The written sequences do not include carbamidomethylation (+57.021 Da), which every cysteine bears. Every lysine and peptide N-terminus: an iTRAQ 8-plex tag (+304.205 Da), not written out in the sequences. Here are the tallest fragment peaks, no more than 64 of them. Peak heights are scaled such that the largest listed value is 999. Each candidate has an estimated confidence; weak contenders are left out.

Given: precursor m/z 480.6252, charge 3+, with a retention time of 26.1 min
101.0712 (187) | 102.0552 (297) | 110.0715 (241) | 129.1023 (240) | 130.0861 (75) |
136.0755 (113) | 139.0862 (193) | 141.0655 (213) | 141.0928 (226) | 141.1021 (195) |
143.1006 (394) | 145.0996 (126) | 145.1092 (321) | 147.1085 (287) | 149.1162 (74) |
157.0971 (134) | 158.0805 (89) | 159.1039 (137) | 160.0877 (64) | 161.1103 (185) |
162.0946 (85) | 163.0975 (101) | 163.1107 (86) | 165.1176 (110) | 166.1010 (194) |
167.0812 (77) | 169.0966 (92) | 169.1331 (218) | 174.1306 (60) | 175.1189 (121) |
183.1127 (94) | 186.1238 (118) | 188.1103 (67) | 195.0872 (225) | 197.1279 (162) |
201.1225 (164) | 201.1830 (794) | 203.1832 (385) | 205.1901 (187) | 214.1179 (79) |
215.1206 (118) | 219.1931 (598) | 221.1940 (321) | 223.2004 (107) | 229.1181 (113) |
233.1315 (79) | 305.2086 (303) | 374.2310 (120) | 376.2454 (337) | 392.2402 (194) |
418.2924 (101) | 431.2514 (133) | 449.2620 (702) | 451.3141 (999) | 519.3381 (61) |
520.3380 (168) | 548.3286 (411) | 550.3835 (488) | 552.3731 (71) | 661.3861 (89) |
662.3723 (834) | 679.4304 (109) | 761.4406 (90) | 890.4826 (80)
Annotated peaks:
y1	451.3141
y2	550.3835
y3	679.4304
b1	392.2402
b2	449.2620
b3	548.3286
b4	662.3723
b5	761.4406
b6	890.4826
b2-H2O	431.2514
a3	520.3380
imm E	102.0552
whole tag	305.2086
Potential peptides:
  SGVNVEVK [99%]
Chemical formula: C49[13C]14H110N16[15N]2O19 | Theoretical neutral mass: 1438.8605 Da | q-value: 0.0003 | Residues the ladder does not order: none

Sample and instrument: Sample from Drosophila melanogaster. Male reproductive systems (testis, accessory gland, ejaculatory duct and bulb) dissected; proteins extracted, digested, iTRAQ-labelled, phosphopeptides enriched with TiO2; LC-MS/MS on Q Exactive HF. Conditions of this sample: material: male reproductive system (testis, accessory gland, ejaculatory duct, ejaculatory bulb); extract: TiO2 phosphopeptide enrichment; mixed conditions: Wolbachia wMel-infected and uninfected males, 3 replicates each. Digestion: trypsin. The fragmentation method was HCD, and the measurements were made on Q Exactive HF.